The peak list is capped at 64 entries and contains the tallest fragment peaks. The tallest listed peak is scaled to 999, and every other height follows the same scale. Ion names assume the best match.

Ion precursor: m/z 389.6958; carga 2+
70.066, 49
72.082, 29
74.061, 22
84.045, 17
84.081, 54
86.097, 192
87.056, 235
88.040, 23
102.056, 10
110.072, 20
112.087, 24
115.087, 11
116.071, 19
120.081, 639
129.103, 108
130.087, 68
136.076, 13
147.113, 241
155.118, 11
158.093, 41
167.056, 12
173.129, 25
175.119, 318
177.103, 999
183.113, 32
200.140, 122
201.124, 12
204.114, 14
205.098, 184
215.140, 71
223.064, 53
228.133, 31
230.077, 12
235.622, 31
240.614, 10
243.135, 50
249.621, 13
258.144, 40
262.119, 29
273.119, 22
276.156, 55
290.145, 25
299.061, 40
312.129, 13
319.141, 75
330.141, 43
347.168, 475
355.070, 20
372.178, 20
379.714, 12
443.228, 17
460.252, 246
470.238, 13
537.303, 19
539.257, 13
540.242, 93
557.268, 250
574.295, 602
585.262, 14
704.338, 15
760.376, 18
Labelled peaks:
ion	m/z
y1	175.12
y2	290.15
y3	347.17
y4	460.25
y5	574.30
b2	205.10
b3	319.14
y1-NH3	158.09
y2-NH3	273.12
y3-NH3	330.14
y4-NH3	443.23
y5-NH3	557.27
y6-NH3	704.34
a2	177.10
internal NI-CO	200.14
internal NI	228.13
internal FN	262.12
imm. L/I	86.10
imm. N	87.06
imm. D	88.04
imm. R-NH3	112.09
imm. F	120.08
Hits:
1) GFNIGDR 0.90
Modified residues: none
Monoisotopic mass: 777.3770 Da
Explained intensity: 77%
Species: Enterobacter cloacae

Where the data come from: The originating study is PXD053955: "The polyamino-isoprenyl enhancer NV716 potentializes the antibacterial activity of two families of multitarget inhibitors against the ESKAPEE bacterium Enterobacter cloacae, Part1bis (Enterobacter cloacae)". The specimen is from Enterobacter cloacae. Sample conditions: strain: ATCC 23355; material: cell lysate; extract: streptavidin enrichment of click-labelled proteins. Protein cleavage by trypsin. Instrument of acquisition: Q Exactive Plus. Fragment m/z values are singly charged equivalents where a charge could be assigned, and as recorded otherwise.